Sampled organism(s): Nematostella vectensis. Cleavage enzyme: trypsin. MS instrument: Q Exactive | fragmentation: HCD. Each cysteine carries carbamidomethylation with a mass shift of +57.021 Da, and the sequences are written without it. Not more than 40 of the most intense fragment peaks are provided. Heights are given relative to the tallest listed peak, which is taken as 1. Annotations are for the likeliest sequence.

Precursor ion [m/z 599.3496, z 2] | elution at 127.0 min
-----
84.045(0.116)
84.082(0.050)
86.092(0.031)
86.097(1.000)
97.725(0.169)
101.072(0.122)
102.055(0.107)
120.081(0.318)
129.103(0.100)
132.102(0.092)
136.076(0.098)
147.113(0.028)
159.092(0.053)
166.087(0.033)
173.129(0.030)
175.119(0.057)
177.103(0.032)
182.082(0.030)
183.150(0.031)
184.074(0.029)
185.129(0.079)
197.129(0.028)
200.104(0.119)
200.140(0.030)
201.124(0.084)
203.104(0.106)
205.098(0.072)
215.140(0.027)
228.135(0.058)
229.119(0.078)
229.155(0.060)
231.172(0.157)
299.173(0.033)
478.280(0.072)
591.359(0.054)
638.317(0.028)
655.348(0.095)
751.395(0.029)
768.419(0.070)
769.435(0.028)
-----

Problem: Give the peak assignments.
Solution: y1+ (132.102), y2+ (231.172), b2+ (185.129), b3+ (299.173), b6+ (655.348), b7+ (768.419), b6-NH3+ (638.317), b7-NH3+ (751.395), int. AQ (200.104), int. LN-CO (200.140), int. LN (228.135), E-H2O immonium (84.045), L/I immonium (86.097), Q immonium (101.072), E immonium (102.055)

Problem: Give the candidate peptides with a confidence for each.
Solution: LANELNIAQVL, 0.99

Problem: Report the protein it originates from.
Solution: AP complex subunit beta (NEMVEDRAFT_v1g190491, A7SJK8), residues 346 to 356.

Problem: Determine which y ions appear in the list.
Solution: y1 and y2.

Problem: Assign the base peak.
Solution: That peak, m/z 86.097, is L/I immonium: the immonium ion of leucine or isoleucine.

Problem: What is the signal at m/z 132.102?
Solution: The ion observed at m/z 132.102 is y1+. It represents the last residue (L), charge 1+.